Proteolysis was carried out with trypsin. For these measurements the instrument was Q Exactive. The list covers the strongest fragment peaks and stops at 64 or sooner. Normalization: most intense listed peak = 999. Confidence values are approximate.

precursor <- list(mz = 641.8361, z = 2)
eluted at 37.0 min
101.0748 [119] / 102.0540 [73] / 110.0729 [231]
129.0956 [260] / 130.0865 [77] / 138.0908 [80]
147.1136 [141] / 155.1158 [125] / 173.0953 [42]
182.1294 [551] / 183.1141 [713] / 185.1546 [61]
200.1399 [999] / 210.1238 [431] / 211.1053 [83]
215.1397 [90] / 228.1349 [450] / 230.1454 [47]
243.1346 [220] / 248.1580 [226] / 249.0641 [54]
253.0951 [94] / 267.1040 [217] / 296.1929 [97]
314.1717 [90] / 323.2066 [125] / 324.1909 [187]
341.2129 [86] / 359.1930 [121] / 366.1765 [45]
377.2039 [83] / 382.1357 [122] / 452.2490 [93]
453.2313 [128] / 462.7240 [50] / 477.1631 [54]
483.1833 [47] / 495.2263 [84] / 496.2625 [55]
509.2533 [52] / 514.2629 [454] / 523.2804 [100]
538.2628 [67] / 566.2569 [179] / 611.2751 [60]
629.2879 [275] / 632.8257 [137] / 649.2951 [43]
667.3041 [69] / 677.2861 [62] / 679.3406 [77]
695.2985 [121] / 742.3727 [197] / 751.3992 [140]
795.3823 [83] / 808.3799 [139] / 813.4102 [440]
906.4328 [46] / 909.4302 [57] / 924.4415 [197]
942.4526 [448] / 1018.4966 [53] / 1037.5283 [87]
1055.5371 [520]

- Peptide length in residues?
  It has 11 residues.

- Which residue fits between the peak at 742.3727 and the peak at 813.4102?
  The spacing of 71.0375 matches alanine (A), whose residue mass is 71.0371.

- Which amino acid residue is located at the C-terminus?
  Lysine, symbol K.

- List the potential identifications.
  QVIEAIDHETK
Estimated probability: 0.99

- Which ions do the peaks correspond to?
  Imm-E = 102.0540; Imm-H = 110.0729; y1-NH3 = 130.0865; y1 = 147.1136; a2 = 200.1399; b2-H2O = 210.1238; b2-NH3 = 211.1053; int. IE-CO = 215.1397; b2 = 228.1349; int. IE = 243.1346; y2 = 248.1580; int. DH = 253.0951; int. IEA = 314.1717; b3-H2O = 323.2066; b3-NH3 = 324.1909; y3-H2O = 359.1930; int. IDH = 366.1765; y3 = 377.2039; int. DHE = 382.1357; b4-H2O = 452.2490; b4-NH3 = 453.2313; y8-H2O++ = 462.7240; int. DHET = 483.1833; b9-H2O++ = 509.2533; y4 = 514.2629; y5-H2O = 611.2751; y5 = 629.2879; precursor-H2O++ = 632.8257; y6 = 742.3727; b7-H2O = 751.3992; y7 = 813.4102; y8-H2O = 924.4415; y8 = 942.4526; y9-H2O = 1037.5283; y9 = 1055.5371

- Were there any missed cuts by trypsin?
  None.